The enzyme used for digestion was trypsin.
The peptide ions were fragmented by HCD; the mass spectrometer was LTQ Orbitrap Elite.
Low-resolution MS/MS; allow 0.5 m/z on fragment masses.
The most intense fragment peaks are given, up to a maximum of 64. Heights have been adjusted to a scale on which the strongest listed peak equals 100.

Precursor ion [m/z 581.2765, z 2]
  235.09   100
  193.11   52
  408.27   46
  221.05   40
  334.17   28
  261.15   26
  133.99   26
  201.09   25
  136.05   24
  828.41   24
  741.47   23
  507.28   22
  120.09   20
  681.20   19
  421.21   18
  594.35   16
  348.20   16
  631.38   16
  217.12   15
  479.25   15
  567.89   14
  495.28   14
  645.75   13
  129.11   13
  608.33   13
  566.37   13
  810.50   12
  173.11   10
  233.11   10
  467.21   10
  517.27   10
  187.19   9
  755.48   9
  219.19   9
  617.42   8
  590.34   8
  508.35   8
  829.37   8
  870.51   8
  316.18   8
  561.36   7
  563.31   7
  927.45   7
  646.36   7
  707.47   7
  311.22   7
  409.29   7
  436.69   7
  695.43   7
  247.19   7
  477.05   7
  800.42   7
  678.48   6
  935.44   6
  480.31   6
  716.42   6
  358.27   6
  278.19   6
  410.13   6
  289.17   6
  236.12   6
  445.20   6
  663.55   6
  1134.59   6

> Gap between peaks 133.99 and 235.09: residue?
Peak-to-peak difference 101.10; matches threonine (T), residue mass 101.05.

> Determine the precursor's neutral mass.
1160.538 Da. Working: subtract the proton mass 1.00728 from the m/z, then multiply by 2.

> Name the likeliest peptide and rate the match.
GYLSPYFVTD
ID confidence: high, 99%
Other possibilities: nothing close

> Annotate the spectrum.
120.09 = imm(F), 133.99 = y1, 136.05 = imm(Y), 193.11 = a2, 217.12 = y2-H2O, 221.05 = b2, 235.09 = y2, 334.17 = y3 or b3, 421.21 = b4, 681.20 = b6, 741.47 = y6, 800.42 = a7, 828.41 = y7 or b7, 927.45 = b8

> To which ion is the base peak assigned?
m/z 235.09 is identified as y2, representing the last 2 residues (TD), charge 1+.

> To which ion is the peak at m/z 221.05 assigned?
The signal at m/z 221.05 is annotated b2: the first 2 residues (GY), charge 1+.

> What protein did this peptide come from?
Chaperonin GroEL (groEL, Q72AL6, Nitratidesulfovibrio vulgaris), residues 198 to 207.